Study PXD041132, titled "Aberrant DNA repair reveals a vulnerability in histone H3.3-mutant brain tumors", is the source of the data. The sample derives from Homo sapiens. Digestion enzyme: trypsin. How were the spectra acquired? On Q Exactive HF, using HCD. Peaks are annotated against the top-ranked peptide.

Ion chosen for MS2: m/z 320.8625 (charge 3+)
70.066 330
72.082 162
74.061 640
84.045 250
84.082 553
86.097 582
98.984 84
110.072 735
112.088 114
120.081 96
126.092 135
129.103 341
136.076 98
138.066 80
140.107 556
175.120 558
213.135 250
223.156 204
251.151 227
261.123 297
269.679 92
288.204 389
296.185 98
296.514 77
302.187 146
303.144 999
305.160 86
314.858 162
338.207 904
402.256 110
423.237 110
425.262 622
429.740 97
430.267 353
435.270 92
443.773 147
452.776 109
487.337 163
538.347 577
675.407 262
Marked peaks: y1 +R = 175.120, y2 +L = 288.204, y3 +H = 425.262, y3^2 = 213.135, y4 +L = 538.347, y4^2 = 269.679, y5 +H = 675.407, y5^2 = 338.207, y6^2 +K[Propionyl] = 430.267, b3 +TK[Propionyl]H = 423.237, a1 = 74.061, parent-18^3 = 314.858, internal HL-28 = 223.156, internal HL = 251.151, internal K[Propionyl]HL = 435.270, imm(L/I) = 86.097, imm(H) = 110.072, imm(R-17) = 112.088
Leading candidate: TK[Propionyl]HLHLR
Chance of being right: 90%
Lower-ranked matches: none
Mods: propionylation on K2
Elemental formula: C43H73N15O10
Monoisotopic mass: 959.5665 Da
Mass error: -0.8 ppm
Matched intensity: 58%
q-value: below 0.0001
Protein's organism: Homo sapiens
Precursor neutral mass: 959.566 Da
Stretches of unproven order: none